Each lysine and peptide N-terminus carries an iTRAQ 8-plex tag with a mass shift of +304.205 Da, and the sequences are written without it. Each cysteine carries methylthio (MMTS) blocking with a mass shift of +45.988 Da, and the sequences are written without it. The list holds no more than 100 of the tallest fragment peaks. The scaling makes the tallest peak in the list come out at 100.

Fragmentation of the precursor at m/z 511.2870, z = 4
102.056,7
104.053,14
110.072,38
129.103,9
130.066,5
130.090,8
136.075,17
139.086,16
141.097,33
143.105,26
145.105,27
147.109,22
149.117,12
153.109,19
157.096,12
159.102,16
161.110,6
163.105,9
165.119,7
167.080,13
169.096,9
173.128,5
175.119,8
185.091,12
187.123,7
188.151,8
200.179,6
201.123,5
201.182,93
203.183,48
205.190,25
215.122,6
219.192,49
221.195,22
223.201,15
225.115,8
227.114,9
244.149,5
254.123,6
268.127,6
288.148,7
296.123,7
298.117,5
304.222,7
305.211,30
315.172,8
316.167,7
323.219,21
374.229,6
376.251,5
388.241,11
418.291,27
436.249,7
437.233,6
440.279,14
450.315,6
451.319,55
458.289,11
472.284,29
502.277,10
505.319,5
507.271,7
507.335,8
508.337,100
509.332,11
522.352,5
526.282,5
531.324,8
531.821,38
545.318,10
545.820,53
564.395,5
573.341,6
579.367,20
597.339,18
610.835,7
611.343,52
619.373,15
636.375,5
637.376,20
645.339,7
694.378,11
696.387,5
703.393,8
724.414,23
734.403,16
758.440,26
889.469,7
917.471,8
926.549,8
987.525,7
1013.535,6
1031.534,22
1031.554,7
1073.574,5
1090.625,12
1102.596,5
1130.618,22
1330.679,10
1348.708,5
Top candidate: LSNRPAFMPSEGK, fairly confident; else ISNRPAFMPSEGK, doubtful
These differ only by I and L, which have the same mass.
Molecular formula: C76[13C]14H148N24[15N]2O25S | Monoisotopic mass: 2041.1240 Da | Precursor error: -2.5 ppm | Share of listed intensity explained: 33% | Measured neutral mass: 2041.119 Da | Residues whose order the peaks leave open: P5-A6
Peak identities (best match): 102.056: immonium E; 104.053: immonium M; 305.211: whole tag; 316.167: int. PAF; 388.241: b4^2+; 418.291: b1; 451.319: y1; 472.284: b6^2+; 505.319: b2; 508.337: y2; 545.820: b7^2+; 611.343: b8^2+; 619.373: b3; 637.376: y3; 694.378: b10-H2O^2+; 703.393: b10^2+; 724.414: y4; 758.440: b4-NH3; 926.549: b6-NH3; 1090.625: b7

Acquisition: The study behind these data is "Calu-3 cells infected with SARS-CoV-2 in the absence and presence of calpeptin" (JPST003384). Source organism: Homo sapiens. Sample details: strain: Calu-3; material: cells. The enzyme used for digestion was trypsin. Instrument: TripleTOF 5600.